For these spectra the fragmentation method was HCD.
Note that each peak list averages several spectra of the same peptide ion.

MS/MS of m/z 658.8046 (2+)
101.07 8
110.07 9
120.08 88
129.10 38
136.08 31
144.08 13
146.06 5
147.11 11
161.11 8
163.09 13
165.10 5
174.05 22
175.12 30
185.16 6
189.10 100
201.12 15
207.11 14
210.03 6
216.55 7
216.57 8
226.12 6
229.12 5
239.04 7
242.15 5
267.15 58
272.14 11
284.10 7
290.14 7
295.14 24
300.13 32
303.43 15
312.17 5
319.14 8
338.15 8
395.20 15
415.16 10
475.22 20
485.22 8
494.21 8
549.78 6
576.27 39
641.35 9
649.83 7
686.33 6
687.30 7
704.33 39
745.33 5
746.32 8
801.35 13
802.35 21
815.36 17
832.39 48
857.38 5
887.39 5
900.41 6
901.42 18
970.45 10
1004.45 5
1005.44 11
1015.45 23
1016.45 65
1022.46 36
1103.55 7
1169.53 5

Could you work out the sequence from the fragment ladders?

Precursor m/z 658.8046 at 2+ works out to 1315.595 Da neutral mass.

The y ladder begins at 19.018 (water plus a proton) and is read from the C-terminus:
y1 175.12: +156.10 = R
y2 290.14: +115.02 = D
y4 475.22: +185.08 = a gap that fits A + N, or G + Q (order open)
y5 576.27: +101.05 = T
y6 704.33: +128.06 = Q
y7 832.39: +128.06 = Q
y8 1022.46: +190.07 = W(+3.99)
y9 1169.53: +147.07 = F
The last y ion falls 147.07 short of MH+, which corresponds to F

b ladder (N-terminus first), start = proton (1.007):
b2 295.14: +294.13 = tentatively F + F
b3 485.22: +190.08 = W(+3.99)

Reading, N- to C-terminus: FFW[+3.9949]QQT<185.08>DR (unresolved stretches are given as masses).

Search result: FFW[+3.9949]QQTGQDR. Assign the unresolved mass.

GQ weighs 185.080, for the gap of 185.08.
Peptide mass: 1315.595 Da (calculated).

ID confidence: 99%
Fragment assignments:
  101.07 immonium Q
  120.08 immonium F
  175.12 y1
  267.15 a2
  272.14 y2-H2O
  290.14 y2
  295.14 b2
  319.14 int W[+3.9949]Q
  338.15 int FW[+3.9949]
  475.22 y4
  485.22 b3
  576.27 y5
  686.33 y6-H2O
  687.30 y6-NH3
  704.33 y6
  815.36 y7-NH3
  832.39 y7
  1004.45 y8-H2O
  1022.46 y8
  1169.53 y9